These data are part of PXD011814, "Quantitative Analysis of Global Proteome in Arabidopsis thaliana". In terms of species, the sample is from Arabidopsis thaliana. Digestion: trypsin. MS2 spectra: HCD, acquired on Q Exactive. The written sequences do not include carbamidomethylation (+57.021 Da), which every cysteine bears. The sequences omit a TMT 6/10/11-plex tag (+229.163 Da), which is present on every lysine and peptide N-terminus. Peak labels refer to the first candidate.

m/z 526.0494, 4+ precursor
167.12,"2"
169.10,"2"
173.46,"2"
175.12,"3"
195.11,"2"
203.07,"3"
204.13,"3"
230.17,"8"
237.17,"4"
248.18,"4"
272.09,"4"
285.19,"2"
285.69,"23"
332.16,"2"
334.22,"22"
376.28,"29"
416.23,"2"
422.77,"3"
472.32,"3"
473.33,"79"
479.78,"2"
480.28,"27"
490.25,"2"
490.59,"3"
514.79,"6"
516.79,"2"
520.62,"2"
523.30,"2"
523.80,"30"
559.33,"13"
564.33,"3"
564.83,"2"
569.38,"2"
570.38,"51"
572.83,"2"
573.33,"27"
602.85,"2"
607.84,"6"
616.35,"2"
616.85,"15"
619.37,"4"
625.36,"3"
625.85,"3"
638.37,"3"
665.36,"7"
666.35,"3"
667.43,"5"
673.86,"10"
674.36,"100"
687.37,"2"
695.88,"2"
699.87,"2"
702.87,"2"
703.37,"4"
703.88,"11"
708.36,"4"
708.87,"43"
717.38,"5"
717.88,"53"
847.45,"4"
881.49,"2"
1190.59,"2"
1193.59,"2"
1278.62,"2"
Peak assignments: 376.28 = y1 +K | 473.33 = y2 +P | 237.17 = y2²⁺ | 570.38 = y3 +P | 285.69 = y3²⁺ | 667.43 = y4 +P | 334.22 = y4²⁺ | 422.77 = b3²⁺ +KQE | 480.28 = b4²⁺ +D | 523.80 = b5²⁺ +S | 573.33 = b6²⁺ +V | 616.85 = b7²⁺ +S | 674.36 = b8²⁺ +D | 717.88 = b9²⁺ +S | 514.79 = b5-H2O²⁺ | 607.84 = b7-H2O²⁺ | 665.36 = b8-H2O²⁺ | 708.87 = b9-H2O²⁺ | 167.12 = PP-CO internal | 195.11 = PP internal | 203.07 = DS internal | 230.17 = tag ion
Best hit: KQEDSVSDSPPPK, 99%
Formula: C83[13C]12H156N19[15N]3O30
Neutral mass: 2100.168 Da
Residues the ladder does not order: K1-E3